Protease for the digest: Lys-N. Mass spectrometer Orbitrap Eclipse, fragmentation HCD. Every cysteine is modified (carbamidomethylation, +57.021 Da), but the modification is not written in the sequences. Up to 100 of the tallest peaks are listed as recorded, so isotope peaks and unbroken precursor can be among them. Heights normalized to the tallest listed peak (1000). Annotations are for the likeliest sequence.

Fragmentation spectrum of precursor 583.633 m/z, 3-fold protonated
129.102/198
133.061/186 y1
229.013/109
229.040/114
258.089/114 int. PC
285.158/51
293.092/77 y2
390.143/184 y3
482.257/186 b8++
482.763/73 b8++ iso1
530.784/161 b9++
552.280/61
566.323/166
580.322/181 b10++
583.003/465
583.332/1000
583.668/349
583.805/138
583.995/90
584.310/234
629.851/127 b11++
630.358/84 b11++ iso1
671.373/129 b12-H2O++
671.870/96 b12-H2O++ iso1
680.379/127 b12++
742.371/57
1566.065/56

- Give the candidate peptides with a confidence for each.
  #1 KRELHGQNPVVTPCN (almost certain)

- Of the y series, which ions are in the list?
  y1, y2 and y3.

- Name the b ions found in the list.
  b8, b9, b10, b11 and b12.

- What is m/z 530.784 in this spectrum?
  Assignment for m/z 530.784: b9++, i.e. the first 9 residues (KRELHGQNP), charge 2+.

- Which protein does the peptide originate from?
  Cleavage and polyadenylation specificity factor subunit 6 (CPSF6, Q16630), residues 146 to 160.